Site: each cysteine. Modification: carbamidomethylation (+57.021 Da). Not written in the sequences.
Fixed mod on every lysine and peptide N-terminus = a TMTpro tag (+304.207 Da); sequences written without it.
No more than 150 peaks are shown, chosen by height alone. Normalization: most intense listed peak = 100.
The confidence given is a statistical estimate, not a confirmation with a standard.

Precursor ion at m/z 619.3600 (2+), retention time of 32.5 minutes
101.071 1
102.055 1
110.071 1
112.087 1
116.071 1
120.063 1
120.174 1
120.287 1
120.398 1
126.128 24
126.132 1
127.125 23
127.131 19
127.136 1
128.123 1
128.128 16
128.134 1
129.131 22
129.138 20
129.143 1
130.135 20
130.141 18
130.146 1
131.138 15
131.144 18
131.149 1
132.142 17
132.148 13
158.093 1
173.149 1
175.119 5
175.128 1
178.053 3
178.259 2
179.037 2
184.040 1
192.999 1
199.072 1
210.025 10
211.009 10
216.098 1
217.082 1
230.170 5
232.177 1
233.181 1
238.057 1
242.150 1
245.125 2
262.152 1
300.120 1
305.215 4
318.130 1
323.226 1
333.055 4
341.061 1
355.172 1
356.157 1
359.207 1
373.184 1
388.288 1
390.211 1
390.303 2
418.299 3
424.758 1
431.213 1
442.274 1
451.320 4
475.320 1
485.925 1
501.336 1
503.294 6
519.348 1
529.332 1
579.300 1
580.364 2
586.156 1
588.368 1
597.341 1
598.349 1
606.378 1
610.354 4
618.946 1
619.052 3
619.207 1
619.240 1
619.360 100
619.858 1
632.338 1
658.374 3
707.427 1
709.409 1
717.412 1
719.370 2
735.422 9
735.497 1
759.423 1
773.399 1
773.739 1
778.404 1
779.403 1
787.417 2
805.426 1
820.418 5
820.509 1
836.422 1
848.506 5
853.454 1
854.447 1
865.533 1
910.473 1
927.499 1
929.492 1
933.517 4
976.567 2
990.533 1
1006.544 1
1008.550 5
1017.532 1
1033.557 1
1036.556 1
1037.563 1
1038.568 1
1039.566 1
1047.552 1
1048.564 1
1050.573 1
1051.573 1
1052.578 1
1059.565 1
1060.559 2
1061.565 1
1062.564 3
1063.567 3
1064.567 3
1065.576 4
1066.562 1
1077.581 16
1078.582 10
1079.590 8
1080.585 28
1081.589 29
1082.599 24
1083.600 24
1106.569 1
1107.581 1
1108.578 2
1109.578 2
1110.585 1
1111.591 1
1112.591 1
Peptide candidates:
1. LTSEIQSR, very strong
Mods: only the fixed ones | Chemical formula: C46[13C]7H93N13[15N]2O18 | Theoretical neutral mass: 1236.6999 Da | Precursor error: +4.5 ppm | Intensity explained: 61% | Backbone bonds with an ion: 7 of 7 | Organism: Mus musculus | Measured neutral mass: 1236.705 Da | Residues whose order the peaks leave open: none
Matched peaks: 101.071 imm. Q, 102.055 imm. E, 112.087 imm. R-NH3, 126.128 reporter ion, 126.132 reporter ion, 127.125 reporter ion, 127.131 reporter ion, 127.136 reporter ion, 128.123 reporter ion, 128.128 reporter ion, 128.134 reporter ion, 129.131 reporter ion, 129.138 reporter ion, 129.143 reporter ion, 130.135 reporter ion, 130.141 reporter ion, 130.146 reporter ion, 131.138 reporter ion, 131.144 reporter ion, 131.149 reporter ion, 132.142 reporter ion, 132.148 reporter ion, 158.093 y1-NH3, 175.119 y1, 245.125 y2-NH3, 262.152 y2, 300.120 internal TSE-H2O, 305.215 cleaved tag, 318.130 internal TSE, 373.184 y3-NH3, 390.211 y3, 390.303 a1, 418.299 b1, 431.213 internal TSEI, 501.336 b2-H2O, 503.294 y4, 519.348 b2, 588.368 b3-H2O, 606.378 b3, 610.354 p-H2O++, 619.360 p++, 619.858 p++ iso1, 632.338 y5, 707.427 a4, 717.412 b4-H2O, 719.370 y6, 735.422 b4, 820.418 y7, 820.509 a5, 848.506 b5, 976.567 b6

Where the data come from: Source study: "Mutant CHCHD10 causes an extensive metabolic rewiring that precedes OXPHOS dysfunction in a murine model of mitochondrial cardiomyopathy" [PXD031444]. Derived from Mus musculus. Recorded for this sample: material: heart. Cleaved with trypsin. Tandem mass spectra were obtained on Orbitrap Fusion Lumos by means of HCD fragmentation.